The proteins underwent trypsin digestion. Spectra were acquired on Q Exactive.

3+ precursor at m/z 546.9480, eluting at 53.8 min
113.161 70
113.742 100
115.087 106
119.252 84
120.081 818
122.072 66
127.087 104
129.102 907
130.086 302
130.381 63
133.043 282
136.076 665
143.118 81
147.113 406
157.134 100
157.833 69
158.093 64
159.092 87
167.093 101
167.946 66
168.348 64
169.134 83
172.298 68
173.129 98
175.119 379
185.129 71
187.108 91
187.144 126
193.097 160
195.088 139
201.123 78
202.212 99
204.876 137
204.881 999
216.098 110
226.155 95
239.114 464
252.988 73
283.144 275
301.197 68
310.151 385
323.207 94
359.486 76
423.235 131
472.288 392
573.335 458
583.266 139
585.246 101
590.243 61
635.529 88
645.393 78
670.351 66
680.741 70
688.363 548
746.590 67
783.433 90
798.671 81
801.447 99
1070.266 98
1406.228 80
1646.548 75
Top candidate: THAIC[+57.0215]PGTIDTPSLR - 99%
Modifications: carbamidomethylation on C5
Chemical formula: C69H115N21O23S
Mass error: +1.6 ppm
Intensity explained: 30%
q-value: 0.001
Observed mass: 1637.822 Da
Residues whose order the peaks leave open: T1-H2, P6-T8, P12-L14
Peak identities:
immonium C(cam)	133.043
y1-NH3	158.093
y1	175.119
b2	239.114
b3	310.151
b4	423.235
y4	472.288
y5	573.335
b5	583.266
y6-H2O	670.351
y6	688.363
y7-H2O	783.433
y7	801.447